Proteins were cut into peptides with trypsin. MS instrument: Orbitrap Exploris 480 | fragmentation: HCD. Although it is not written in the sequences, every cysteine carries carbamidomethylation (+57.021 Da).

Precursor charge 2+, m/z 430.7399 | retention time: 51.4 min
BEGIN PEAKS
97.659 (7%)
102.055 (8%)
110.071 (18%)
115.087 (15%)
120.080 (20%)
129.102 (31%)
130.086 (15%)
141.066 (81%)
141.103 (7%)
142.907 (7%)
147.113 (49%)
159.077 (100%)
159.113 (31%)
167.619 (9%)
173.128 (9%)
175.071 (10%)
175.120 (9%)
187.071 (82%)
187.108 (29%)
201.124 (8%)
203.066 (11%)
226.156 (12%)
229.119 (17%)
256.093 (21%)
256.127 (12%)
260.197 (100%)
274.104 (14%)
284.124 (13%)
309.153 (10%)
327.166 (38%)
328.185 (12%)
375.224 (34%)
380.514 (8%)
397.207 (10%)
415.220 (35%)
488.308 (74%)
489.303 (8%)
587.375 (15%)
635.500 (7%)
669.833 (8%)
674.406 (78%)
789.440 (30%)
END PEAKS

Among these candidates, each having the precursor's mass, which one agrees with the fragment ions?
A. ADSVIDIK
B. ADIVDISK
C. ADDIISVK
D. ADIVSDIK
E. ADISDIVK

A
Totals of matched b and y ions: 9 for A, 4 for B, 4 for C, 6 for D and 4 for E.

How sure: 99%
Matched peaks: [(129.102, "y1-H2O+"), (130.086, "y1-NH3+"), (147.113, "y1+"), (159.077, "a2+"), (159.113, "internal SV-CO"), (175.071, "internal DS-CO"), (187.071, "b2+"), (187.108, "internal SV"), (201.124, "internal ID-CO"), (203.066, "internal DS"), (229.119, "internal ID"), (256.093, "b3-H2O+"), (260.197, "y2+"), (274.104, "b3+"), (328.185, "internal VID"), (375.224, "y3+"), (415.220, "internal DSVI"), (488.308, "y4+"), (587.375, "y5+"), (674.406, "y6+"), (789.440, "y7+")]